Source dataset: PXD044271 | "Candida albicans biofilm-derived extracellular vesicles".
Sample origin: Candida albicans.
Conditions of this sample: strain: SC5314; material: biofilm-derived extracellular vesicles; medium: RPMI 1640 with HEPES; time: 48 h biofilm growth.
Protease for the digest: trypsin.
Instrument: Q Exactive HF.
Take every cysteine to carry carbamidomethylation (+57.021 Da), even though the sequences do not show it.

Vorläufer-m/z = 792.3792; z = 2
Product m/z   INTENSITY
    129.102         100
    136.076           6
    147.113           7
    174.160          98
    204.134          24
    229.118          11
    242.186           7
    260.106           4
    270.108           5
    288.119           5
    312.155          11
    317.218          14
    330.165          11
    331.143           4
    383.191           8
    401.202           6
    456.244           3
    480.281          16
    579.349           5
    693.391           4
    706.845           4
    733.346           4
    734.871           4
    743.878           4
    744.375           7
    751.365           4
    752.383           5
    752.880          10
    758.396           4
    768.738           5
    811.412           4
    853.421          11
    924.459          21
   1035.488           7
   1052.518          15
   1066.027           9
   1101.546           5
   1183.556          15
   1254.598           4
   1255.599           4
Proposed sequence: LDTAMQACNVYIGK 0.99
Monoisotopic mass: 1582.7483 Da; Error: -2.8 ppm; Intensity explained: 63%; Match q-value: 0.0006; Organism: Candida albicans; Neutral mass: 1582.744 Da
Annotated peaks:
129.102 → y1-H2O
136.076 → imm. Y
147.113 → y1
204.134 → y2
229.118 → b2
270.108 → int(DTA-H2O)
288.119 → int(DTA)
312.155 → b3-H2O
317.218 → y3
330.165 → b3
331.143 → int(AMQ)
383.191 → b4-H2O
401.202 → b4
480.281 → y4
579.349 → y5
693.391 → y6
853.421 → y7
924.459 → y8
1035.488 → y9-NH3
1052.518 → y9
1183.556 → y10
1254.598 → y11
1255.599 → y11 M+1